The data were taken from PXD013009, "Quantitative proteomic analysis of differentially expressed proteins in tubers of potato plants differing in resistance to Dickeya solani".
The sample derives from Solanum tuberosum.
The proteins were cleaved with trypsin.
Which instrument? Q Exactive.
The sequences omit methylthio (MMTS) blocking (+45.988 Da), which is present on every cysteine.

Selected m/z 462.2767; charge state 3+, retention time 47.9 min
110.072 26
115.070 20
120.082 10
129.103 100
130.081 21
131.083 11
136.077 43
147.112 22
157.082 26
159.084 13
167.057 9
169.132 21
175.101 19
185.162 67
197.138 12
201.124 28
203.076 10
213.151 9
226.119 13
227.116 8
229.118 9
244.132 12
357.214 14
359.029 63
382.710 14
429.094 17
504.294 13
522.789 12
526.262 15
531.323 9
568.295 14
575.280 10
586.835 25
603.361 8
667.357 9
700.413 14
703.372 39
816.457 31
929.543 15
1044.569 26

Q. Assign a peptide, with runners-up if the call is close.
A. VIKDILGDRVEK (prob. 99%)

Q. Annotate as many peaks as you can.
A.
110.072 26 ?
115.070 20 ?
120.082 10 ?
129.103 100 y1-H2O
130.081 21 ?
131.083 11 ?
136.077 43 ?
147.112 22 y1
157.082 26 ?
159.084 13 ?
167.057 9 ?
169.132 21 ?
175.101 19 ?
185.162 67 a2
197.138 12 ?
201.124 28 ?
203.076 10 ?
213.151 9 ?
226.119 13 ?
227.116 8 ?
229.118 9 ?
244.132 12 ?
357.214 14 y3-H2O
359.029 63 ?
382.710 14 ?
429.094 17 ?
504.294 13 ?
522.789 12 y9²⁺
526.262 15 ?
531.323 9 y4
568.295 14 ?
575.280 10 ?
586.835 25 y10²⁺
603.361 8 ?
667.357 9 ?
700.413 14 ?
703.372 39 y6
816.457 31 y7
929.543 15 y8
1044.569 26 y9

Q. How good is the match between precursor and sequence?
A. We calculate m/z 462.2768, so the error is -0.2 ppm.